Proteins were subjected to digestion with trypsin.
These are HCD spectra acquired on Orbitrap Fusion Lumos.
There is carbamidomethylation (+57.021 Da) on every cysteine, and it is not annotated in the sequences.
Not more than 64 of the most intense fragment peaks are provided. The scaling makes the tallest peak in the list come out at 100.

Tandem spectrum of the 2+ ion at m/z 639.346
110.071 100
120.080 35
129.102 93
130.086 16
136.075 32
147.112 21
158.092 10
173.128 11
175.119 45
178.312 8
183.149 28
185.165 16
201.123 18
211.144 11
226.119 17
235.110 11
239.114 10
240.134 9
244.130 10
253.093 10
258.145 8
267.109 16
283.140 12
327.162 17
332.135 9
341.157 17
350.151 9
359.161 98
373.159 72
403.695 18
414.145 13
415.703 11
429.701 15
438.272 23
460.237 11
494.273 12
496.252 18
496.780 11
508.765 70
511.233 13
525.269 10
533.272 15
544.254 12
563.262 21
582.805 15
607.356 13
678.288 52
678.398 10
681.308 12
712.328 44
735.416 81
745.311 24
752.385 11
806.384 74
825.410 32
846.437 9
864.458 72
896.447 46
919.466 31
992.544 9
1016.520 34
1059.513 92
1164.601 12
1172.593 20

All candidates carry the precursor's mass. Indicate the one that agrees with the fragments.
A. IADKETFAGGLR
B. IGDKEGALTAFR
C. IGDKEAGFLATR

B, i.e. IGDKEGALTAFR.

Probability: 99%
Fragment assignments: F immonium (120.080), y(1)-NH3 (158.092), y(1) (175.119), a(3) (258.145), y(4) (494.273), y(9) 2+ (496.780), b(5)-H2O (525.269), y(11) 2+ (582.805), y(5) (607.356), y(6) (678.398), y(7) (735.416), y(8) (864.458), y(9) (992.544), y(11) (1164.601)
Looks chimeric with: HEM(ox)PPHIYAISESAYR, 3+, precursor 639.64. Ions: b(2) (267.109), b(3) (414.145), y(4) (496.252), y(6) (712.328), b(6) (745.311), y(7) (825.410), y(8) (896.447), y(9) (1059.513), y(10) (1172.593)